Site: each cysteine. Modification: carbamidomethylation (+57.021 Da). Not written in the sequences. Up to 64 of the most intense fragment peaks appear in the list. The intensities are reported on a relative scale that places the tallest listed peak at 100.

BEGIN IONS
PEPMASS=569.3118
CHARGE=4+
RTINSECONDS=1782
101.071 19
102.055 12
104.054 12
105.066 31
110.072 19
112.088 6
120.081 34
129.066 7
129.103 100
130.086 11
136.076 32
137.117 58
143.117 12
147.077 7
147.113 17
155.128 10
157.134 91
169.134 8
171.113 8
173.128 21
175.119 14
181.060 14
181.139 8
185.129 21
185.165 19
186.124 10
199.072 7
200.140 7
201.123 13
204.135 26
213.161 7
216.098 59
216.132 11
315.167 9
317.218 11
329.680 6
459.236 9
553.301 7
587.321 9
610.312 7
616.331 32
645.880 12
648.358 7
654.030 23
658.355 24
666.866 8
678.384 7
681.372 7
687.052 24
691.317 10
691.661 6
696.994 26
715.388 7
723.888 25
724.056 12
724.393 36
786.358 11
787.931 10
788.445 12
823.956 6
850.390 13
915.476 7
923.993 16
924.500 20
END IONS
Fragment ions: b2+ (216.098), y12++ M+1 (724.393), imm. F (120.081), y16+++ (616.331), y12++ (723.888), y18+++ (687.052), y11-NH3++ (658.355), y17+++ (654.030), b9-H2O+ (924.500), imm. H (110.072), imm. Q (101.071), y16++ (923.993), y1+ (175.119), y13++ (787.931), b3+ (315.167), y15+++ (587.321), y11++ (666.866), y16-NH3++ (915.476), b2-NH3+ (199.072), imm. R-NH3 (112.088)
Ranking:
- SQVISNAKNTVQGFKRFHGR: 90%
Chemical formula: C99H160N34O28
Error: +1.7 ppm
Explained intensity: 35%
Cleavages seen: 8 of 19
Protein match: Heat shock 70 kDa protein 4 (HSPA4, P34932)
Organism: Homo sapiens
Precursor neutral mass: 2273.218 Da
Residues whose order the peaks leave open: S1-Q2, N6-A7, T10-G19

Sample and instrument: Organism(s): Homo sapiens. Conditions of this sample: material: cell lysate; method: SILAC, Q Exactive; silac pair: MCF-10A vs MCF-7. Digestion was done with trypsin. The experiment used HCD for fragmentation.